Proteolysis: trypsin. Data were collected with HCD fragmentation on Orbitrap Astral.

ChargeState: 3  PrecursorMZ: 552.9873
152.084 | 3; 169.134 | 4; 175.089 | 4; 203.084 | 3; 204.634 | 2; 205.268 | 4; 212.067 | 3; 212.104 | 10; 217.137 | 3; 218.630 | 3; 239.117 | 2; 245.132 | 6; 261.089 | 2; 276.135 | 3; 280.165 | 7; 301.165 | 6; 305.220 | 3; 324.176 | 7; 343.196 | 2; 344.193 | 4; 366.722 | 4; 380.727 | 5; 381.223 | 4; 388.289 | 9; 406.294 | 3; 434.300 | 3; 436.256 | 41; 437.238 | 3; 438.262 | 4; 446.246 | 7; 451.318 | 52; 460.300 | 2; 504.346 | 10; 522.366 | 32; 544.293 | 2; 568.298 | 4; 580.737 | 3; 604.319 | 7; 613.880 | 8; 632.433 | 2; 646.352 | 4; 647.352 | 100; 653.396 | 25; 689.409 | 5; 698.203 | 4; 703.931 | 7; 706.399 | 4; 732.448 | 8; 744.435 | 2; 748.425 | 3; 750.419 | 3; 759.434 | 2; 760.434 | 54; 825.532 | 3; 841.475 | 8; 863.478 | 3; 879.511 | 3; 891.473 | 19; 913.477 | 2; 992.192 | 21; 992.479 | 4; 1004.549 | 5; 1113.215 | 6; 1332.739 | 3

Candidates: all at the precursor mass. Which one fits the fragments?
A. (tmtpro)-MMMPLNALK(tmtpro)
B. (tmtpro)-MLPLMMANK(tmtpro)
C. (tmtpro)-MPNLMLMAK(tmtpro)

(tmtpro)-MPNLMLMAK(tmtpro) (C). The b and y ions that match come to 2 for A, 2 for B and 8 for C.

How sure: near certain, 99%
Fragment annotation: 451.318 = y1; 522.366 = y2; 653.396 = y3; 436.256 = b1; 647.352 = b3; 760.434 = b4; 891.473 = b5; 1004.549 = b6; 434.300 = y1-NH3; 504.346 = y2-H2O; 863.478 = a5; 175.089 = int MA-CO; 203.084 = int MA; 212.104 = int PN; 217.137 = int LM-CO; 245.132 = int LM